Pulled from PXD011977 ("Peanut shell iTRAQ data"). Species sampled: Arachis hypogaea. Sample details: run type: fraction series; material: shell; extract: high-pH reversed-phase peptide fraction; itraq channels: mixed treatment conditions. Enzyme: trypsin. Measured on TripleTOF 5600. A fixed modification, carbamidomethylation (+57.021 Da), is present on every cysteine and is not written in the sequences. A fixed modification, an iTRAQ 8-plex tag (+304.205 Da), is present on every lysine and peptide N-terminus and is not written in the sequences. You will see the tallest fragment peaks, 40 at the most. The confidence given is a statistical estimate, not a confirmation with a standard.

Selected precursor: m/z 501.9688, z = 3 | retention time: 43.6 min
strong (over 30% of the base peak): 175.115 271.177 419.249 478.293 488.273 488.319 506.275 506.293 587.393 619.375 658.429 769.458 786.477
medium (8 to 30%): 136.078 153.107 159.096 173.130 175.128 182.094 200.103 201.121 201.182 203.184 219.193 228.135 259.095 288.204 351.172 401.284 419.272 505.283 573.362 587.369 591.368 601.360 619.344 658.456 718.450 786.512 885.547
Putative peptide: NSLVQAVSLLR
Match probability: 99%
Mods: only the fixed ones; Molecular formula: C59[13C]7H118N19[15N]O19; Mass error: -16.0 ppm; Matched intensity: 66%; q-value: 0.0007; Protein: Protein TIC110 (Ahy_A07g032664, A0A445C7A4); Observed mass: 1502.885 Da
Peak identities:
- b2, 506.293
- b1, 419.249
- y6, 658.429
- b2-H2O, 488.273
- b3, 619.375
- y4, 488.319
- y7, 786.477
- y7-NH3, 769.458
- y5, 587.393
- y2-NH3, 271.177
- a2, 478.293
- b3-H2O, 601.360
- b4, 718.450
- y2, 288.204
- a3, 591.368
- internal QA, 200.103
- internal VQ, 228.135
- y8, 885.547
- y3, 401.284